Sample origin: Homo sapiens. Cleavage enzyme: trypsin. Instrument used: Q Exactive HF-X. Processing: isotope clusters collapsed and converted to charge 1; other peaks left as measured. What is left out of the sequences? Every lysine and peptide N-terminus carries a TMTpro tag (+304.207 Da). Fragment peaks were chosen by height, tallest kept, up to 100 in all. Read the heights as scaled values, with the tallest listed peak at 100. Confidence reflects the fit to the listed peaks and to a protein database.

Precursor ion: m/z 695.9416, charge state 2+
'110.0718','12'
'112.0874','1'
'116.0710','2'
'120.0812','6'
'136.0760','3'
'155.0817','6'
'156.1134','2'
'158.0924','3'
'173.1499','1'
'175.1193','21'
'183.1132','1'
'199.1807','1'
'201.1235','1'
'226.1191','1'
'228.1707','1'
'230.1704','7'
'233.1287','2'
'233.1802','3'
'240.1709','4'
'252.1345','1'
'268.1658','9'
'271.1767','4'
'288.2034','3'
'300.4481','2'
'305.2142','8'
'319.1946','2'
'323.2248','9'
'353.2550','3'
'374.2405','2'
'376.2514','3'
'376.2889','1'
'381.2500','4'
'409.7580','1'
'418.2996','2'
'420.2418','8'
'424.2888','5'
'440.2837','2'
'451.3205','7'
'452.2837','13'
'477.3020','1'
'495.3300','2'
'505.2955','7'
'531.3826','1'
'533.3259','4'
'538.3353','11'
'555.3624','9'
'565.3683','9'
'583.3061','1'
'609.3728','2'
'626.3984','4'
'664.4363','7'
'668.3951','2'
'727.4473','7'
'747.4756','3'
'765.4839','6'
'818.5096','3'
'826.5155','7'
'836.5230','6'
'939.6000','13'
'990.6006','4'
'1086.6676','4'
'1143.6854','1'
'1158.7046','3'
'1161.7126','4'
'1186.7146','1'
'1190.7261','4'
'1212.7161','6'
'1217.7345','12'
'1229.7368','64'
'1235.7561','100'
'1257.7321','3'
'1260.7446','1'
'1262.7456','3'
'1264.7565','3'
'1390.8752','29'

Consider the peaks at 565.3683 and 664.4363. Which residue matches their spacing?
The distance between the peaks is 99.0680, which fits the residue mass of valine (V), 99.0684.

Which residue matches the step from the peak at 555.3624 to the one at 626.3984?
Subtraction gives 71.0360, which matches the residue mass of alanine (A) (71.0371).

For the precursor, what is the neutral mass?
The expression (m/z − 1.00728) × 2 evaluates to 1389.869 Da.

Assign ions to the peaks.
175.1193 y1 +R; 288.2034 y2 +I; 555.3624 y5 +PGI; 626.3984 y6 +A; 727.4473 y7 +T; 826.5155 y8 +V; 939.6000 y9 +L; 452.2837 b1 +F; 565.3683 b2 +L; 664.4363 b3 +V; 765.4839 b4 +T; 836.5230 b5 +A; 990.6006 b7 +PG; 158.0924 y1-NH3; 271.1767 y2-NH3; 538.3353 y5-NH3; 609.3728 y6-NH3; 747.4756 b4-H2O; 818.5096 b5-H2O; 424.2888 a1; 1390.8752 p; 226.1191 internal-APG; 268.1658 internal-PGI; 381.2500 internal-PGII; 112.0874 imm(R-NH3); 120.0812 imm(F); 305.2142 whole tag

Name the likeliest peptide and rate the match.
{"FLVTAPGIIR": 0.99}

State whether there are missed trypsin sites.
Missed sites: 0.